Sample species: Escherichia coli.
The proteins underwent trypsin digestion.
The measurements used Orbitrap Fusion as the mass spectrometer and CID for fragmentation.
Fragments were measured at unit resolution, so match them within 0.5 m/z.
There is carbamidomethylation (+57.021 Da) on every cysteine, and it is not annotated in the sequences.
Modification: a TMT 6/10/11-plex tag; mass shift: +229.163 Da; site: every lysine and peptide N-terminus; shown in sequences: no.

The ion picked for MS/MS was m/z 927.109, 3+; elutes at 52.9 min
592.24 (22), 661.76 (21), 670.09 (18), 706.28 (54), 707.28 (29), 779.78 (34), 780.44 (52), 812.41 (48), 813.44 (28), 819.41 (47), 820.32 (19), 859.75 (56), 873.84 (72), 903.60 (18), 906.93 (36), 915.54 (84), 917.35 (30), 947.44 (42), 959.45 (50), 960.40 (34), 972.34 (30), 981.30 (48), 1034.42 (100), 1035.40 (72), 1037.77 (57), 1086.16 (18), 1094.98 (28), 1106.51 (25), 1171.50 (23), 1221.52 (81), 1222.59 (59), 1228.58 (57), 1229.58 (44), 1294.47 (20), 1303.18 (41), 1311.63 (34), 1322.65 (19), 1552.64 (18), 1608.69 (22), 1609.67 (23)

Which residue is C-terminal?
The residue is arginine (R).

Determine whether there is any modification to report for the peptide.
None to report.

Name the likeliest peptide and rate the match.
1. AFSNYFFDTTQGHSQINGCTVR - very high

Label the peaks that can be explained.
y5 592.24, y6 706.28, y7 819.41, y8 947.44, y9 1034.42, y10 1171.50, y11 1228.58, y14(2+) 779.78, b5 812.41, b6 959.45, b7 1106.51, b8 1221.52, b9 1322.65, b9(2+) 661.76, b12 1608.69, b13(2+) 873.84, b14(2+) 917.35, b15(2+) 981.30, b16(2+) 1037.77, b17(2+) 1094.98, b21(2+) 1303.18, b15-18(2+) or b15-17(2+) 972.34, y6 isotope 707.28, b5 isotope 813.44, y7 isotope 820.32, b6 isotope 960.40, y9 isotope 1035.40, b8 isotope 1222.59, y11 isotope 1229.58, b12 isotope 1609.67

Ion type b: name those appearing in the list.
b5, b6, b7, b8, b9, b12, b13, b14, b15, b16, b17 and b21.

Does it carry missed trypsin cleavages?
Zero missed sites.

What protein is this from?
Tryptophanase (tnaA, Q8XB34), residues 130 to 151.

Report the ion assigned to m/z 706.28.
The ion observed at m/z 706.28 is y6. It represents the last 6 residues (NGCTVR), charge 1+.